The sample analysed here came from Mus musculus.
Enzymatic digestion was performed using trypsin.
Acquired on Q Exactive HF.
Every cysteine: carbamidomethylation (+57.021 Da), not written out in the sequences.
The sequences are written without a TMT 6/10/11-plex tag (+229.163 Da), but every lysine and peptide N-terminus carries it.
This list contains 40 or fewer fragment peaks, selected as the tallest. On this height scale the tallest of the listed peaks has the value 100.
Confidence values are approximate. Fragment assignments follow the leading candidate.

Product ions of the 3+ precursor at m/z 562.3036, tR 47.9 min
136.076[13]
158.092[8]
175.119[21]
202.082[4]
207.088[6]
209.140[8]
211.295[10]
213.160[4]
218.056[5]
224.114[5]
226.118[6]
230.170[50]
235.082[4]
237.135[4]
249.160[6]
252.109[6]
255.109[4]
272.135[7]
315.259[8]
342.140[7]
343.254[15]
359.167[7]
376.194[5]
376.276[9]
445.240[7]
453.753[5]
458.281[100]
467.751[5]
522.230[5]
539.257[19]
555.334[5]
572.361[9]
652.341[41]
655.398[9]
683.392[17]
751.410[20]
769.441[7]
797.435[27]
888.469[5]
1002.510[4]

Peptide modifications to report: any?
No reportable modification.

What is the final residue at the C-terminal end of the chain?
Arginine, written R.

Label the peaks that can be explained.
  175.119 y1 +R
  376.194 y3 +SN
  539.257 y4 +Y
  652.341 y5 +L
  751.410 y6 +V
  888.469 y7 +H
  1002.510 y8 +N
  343.254 b1 +L
  458.281 b2 +D
  555.334 b3 +P
  683.392 b4 +Q
  797.435 b5 +N
  467.751 b6²⁺ +H
  158.092 y1-NH3
  272.135 y2-NH3
  359.167 y3-NH3
  522.230 y4-NH3
  315.259 a1
  655.398 a4
  769.441 a5
  202.082 internal SN
  209.140 internal HV-CO
  213.160 internal VL
  224.114 internal NH-CO
  226.118 internal PQ
  237.135 internal HV
  252.109 internal NH
  136.076 imm Y
  230.170 whole tag

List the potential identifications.
LDPQNHVLYSNR
Reliability: confident
Lower-ranked matches: none found

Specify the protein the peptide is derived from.
Stress-induced-phosphoprotein 1 (Stip1, Q60864), residues 33 to 44.

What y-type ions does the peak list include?
y1, y3, y4, y5, y6, y7 and y8.